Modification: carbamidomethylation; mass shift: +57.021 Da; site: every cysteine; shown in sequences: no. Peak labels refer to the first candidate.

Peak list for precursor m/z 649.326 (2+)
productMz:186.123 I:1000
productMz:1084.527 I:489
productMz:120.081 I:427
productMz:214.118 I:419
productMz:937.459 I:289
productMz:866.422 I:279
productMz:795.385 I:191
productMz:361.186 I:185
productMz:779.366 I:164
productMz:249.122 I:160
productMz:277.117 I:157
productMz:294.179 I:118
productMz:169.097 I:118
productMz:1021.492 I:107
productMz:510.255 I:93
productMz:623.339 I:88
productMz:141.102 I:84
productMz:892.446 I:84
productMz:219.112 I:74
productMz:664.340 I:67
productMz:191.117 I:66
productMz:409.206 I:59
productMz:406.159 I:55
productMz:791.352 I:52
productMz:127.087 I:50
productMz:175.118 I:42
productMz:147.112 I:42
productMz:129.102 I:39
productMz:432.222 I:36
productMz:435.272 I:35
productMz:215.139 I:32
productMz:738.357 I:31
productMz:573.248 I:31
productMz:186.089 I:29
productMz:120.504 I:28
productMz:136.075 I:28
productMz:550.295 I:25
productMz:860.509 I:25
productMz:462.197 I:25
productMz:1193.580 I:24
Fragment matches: y1 +K 147.112; y2 +F 294.179; y3 +D 409.206; y4 +T 510.255; y5 +I 623.339; y6 +D 738.357; y7 +G 795.385; y8 +A 866.422; y9 +A 937.459; y10 +F 1084.527; b2 +NV 214.118; b3 +F 361.186; b4 +A 432.222; y1-18 129.102; a2 186.123; internal FA-28 191.117; internal IT 215.139; internal FA 219.112; imm(F) 120.081
Candidate peptides:
1. NVFAAGDITDFK | secure, 99%
PTMs: none | Chemical formula: C59H88N14O19 | Share of listed intensity explained: 74% | Bonds covered: 10 of 11 | Neutral mass: 1296.637 Da | Order not shown by the fragments: N1-V2

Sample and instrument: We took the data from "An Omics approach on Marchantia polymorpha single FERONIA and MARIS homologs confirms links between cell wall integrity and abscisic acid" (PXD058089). The sample under study is from Marchantia polymorpha. Sample details: run type: fraction series; material: thallus with rhizoids; pooled conditions: Tak-1, Tak-2, Mpfer-1, Mpmri-1; extract: strong cation exchange fractionation; fraction: SCX fraction 6. Enzyme used for proteolysis: trypsin. MS/MS on Q Exactive Plus, fragmentation by HCD.